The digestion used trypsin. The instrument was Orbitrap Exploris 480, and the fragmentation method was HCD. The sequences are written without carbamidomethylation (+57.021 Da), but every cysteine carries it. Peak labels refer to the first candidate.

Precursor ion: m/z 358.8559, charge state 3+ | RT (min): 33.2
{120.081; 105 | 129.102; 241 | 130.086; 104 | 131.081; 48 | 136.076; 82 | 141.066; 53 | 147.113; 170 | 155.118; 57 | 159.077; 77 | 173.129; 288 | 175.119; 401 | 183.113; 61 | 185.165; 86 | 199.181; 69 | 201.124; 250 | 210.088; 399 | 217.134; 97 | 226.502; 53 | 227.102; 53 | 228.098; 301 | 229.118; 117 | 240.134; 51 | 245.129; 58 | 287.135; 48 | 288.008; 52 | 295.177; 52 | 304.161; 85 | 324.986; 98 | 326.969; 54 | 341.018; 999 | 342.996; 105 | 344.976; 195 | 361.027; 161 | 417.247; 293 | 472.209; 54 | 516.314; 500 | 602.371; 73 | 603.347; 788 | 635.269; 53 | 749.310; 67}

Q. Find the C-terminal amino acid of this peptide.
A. Arginine, i.e. R.

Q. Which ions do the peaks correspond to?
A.
- 136.076: immonium Y
- 175.119: y_1+
- 185.165: a_2+
- 472.209: y_3+
- 603.347: b_5+
- 635.269: y_4+
- 749.310: y_5+

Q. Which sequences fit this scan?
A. VLLNYHCR - 95%

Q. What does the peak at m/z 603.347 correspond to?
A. The ion observed at m/z 603.347 is b_5+. It represents the first 5 residues (VLLNY), charge 1+.

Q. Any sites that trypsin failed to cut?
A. Zero missed sites.